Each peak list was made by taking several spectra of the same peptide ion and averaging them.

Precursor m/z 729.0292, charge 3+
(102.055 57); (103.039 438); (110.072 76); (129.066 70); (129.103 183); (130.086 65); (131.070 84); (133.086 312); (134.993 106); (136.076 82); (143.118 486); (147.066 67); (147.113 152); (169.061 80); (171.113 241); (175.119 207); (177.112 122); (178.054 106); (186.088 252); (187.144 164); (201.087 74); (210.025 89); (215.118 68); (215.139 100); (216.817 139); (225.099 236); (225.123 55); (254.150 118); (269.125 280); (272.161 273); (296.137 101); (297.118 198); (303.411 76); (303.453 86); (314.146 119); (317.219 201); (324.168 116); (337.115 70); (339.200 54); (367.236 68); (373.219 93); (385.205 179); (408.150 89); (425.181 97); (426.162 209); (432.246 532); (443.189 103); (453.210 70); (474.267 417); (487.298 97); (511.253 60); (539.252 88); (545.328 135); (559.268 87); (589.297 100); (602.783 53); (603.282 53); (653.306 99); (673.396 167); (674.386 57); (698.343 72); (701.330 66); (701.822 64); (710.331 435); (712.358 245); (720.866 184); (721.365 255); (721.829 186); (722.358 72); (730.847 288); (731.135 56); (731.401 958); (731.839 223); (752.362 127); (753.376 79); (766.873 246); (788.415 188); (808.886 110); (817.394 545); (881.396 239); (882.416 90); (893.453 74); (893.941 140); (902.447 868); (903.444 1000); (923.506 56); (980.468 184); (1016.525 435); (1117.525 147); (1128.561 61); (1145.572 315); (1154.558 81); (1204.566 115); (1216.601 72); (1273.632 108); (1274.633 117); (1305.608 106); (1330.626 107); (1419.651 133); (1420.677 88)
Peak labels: 147.113 is y1 +K, 317.219 is y3 +GI, 432.246 is y4 +N[Deamidated], 545.328 is y5 +I, 673.396 is y7 +GA, 788.415 is y8 +D, 903.444 is y9 +D, 1016.525 is y10 +I, 1145.572 is y11 +E, 1216.601 is y12 +A, 1273.632 is y13 +G, 129.103 is y1-H2O, 130.086 is y1-NH3, 314.146 is int(ANGA), 102.055 is Imm-E, 1274.633 is y13 iso1
Candidate peptides: {"ALEEQRANGAEIDDGAIN[Deamidated]GIK": "99%"}
Modified residues: deamidation on N18; Formula: C90H149N27O36; Share of listed intensity explained: 22%; Species: Escherichia coli

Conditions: Material from Escherichia coli was analysed. Fragmentation used: HCD.